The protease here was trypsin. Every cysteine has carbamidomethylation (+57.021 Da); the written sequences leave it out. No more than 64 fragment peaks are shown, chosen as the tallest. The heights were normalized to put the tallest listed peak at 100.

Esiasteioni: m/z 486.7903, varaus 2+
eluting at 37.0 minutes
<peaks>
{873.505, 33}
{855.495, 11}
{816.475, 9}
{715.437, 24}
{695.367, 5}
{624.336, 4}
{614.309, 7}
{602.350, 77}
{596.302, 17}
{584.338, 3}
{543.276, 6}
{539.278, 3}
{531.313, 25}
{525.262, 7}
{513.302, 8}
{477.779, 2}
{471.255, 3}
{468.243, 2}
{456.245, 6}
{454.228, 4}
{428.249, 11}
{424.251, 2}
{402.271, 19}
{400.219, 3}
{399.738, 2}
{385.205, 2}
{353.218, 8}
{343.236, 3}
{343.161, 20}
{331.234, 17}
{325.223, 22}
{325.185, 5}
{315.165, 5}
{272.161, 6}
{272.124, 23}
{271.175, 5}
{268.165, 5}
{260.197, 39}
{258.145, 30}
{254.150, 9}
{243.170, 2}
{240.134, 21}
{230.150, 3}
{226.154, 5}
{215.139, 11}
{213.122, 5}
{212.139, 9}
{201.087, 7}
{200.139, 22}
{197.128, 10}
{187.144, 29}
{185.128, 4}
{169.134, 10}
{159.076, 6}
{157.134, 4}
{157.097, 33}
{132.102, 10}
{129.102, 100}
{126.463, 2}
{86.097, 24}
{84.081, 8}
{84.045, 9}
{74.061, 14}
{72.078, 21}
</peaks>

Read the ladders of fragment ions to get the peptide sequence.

The neutral mass calculated from the precursor m/z 486.7903 and charge 2+ is 971.566 Da.

y series read C-terminus first; origin at water plus a proton (19.018):
y1 132.102: +113.084 = L/I
y2 260.197: +128.095 = K
y3 331.234: +71.037 = A
y4 402.271: +71.037 = A
y5 531.313: +129.042 = E
y6 602.350: +71.037 = A
y7 715.437: +113.087 = L/I
y8 816.475: +101.038 = T
y9 873.505: +57.030 = G
MH+ - last y ion: 99.07 = V

b ions, from the N-terminus, starting at a proton (1.007):
b? 157.097: +156.090 = possibly R, or G + V
b? 258.145: +101.048 = T

The spectrum is assigned to VGTLAEAAKL, calculated mass 971.565 Da. The mass differences alone cannot distinguish L from I.

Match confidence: firm, 99%
Marked peaks: 74.061 immonium T; 84.045 immonium E-H2O; 84.081 immonium K-NH3; 86.097 immonium L/I; 129.102 a(2); 132.102 y(1); 157.097 b(2); 157.134 int LA-CO; 159.076 int GT; 185.128 int LA; 187.144 int TL-CO; 197.128 int TL-H2O; 200.139 int AK; 201.087 int AE; 215.139 int TL; 230.150 a(3); 240.134 b(3)-H2O; 243.170 y(2)-NH3; 254.150 int GTL-H2O; 258.145 b(3); 260.197 y(2); 271.175 int AAK; 272.124 int AEA; 272.161 int GTL; 331.234 y(3); 343.161 int AEAA; 353.218 b(4)-H2O; 399.738 y(8)-H2O++; 400.219 int EAAK; 402.271 y(4); 424.251 b(5)-H2O; 428.249 y(9)-H2O++; 513.302 y(5)-H2O; 531.313 y(5); 584.338 y(6)-H2O; 602.350 y(6); 624.336 b(7)-H2O; 695.367 b(8)-H2O; 715.437 y(7); 816.475 y(8); 855.495 y(9)-H2O; 873.505 y(9)